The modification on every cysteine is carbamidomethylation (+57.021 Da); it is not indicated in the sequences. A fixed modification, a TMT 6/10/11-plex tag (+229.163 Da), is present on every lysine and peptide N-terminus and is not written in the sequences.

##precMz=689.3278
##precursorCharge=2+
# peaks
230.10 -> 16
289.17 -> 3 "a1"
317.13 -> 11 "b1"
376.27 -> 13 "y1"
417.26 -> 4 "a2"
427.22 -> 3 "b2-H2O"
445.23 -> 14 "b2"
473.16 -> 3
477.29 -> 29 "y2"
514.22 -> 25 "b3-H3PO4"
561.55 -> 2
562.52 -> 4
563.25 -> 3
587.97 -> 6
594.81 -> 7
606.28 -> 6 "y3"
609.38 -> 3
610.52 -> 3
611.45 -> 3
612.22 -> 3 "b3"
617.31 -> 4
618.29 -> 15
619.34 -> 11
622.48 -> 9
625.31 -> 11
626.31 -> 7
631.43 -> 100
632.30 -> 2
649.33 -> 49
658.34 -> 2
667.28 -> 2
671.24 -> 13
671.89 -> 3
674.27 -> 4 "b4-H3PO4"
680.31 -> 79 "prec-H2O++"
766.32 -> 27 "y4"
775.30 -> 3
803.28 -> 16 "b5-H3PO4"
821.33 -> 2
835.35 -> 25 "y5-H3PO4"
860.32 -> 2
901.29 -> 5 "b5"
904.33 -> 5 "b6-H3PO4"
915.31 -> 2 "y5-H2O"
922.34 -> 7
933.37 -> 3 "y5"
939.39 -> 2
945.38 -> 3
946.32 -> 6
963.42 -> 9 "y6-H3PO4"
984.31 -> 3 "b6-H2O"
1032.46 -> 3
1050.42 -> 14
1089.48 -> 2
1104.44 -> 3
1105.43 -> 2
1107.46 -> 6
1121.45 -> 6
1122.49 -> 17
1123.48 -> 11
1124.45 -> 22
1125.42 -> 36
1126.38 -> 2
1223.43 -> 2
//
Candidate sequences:
1) SQS(ph)CETK, confident
Mods: phosphorylation on S3
Formula: C47[13C]8H95N12[15N]2O22PS
Calculated monoisotopic mass: 1376.6413 Da
Protein match: Pro-interleukin-16 (IL16, Q14005)
Species: Homo sapiens
Measured neutral mass: 1376.641 Da
Residues the ladder does not order: none

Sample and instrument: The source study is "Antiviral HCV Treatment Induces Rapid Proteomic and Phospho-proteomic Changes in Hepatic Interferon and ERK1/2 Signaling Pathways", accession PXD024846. The origin of the sample is Homo sapiens. The sample: material: liver biopsy; clinical group: chronic hepatitis C virus infection; treatment: before and after direct-acting antiviral therapy mixed in TMT plex. Spectra from Orbitrap Fusion. MS2 resolution: low (0.5 m/z tolerance).